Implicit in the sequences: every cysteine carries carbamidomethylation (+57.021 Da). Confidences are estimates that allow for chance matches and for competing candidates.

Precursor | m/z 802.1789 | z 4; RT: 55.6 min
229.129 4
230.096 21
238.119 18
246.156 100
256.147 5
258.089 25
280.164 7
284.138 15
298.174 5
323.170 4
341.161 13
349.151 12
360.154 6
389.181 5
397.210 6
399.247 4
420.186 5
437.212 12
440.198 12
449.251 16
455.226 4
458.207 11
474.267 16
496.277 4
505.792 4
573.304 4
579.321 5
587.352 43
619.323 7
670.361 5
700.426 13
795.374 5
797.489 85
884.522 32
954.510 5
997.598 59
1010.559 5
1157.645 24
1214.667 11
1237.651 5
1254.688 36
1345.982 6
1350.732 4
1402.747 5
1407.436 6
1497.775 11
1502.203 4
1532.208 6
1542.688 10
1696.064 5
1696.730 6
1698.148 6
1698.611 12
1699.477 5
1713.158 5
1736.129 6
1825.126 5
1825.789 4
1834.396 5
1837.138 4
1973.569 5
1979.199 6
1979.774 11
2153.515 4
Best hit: QAPSAPWGPPAGPLHVQLFPCLSPLLLDAR [0.90]
Mods: only the fixed ones
Elemental formula: C149H229N39O38S
Precursor mass error: -1.3 ppm
Matched intensity: 67%
Bond coverage: 10 of 29
Precursor neutral mass: 3204.686 Da
Annotation:
229.129	y2-NH3
230.096	int PC-CO
246.156	y2
256.147	int PW-CO
258.089	int PC
280.164	int LSP-H2O
284.138	int PW
298.174	int LSP
323.170	int GPPA
341.161	int PWG
399.247	y7++
437.212	b5-H2O
455.226	b5
458.207	int PCLS
474.267	y4
579.321	y10++
587.352	y5
795.374	b8
797.489	y7
884.522	y8
997.598	y9
1157.645	y10
1237.651	y11-NH3
1254.688	y11
1402.747	y26-H2O++

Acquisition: In terms of species, the sample is from Homo sapiens. Sample conditions: health: Merkel cell carcinoma; material: extracellular vesicles (exosomes) from cell culture; strain: MCC13. Proteins were digested with trypsin. Fragmentation mode: HCD.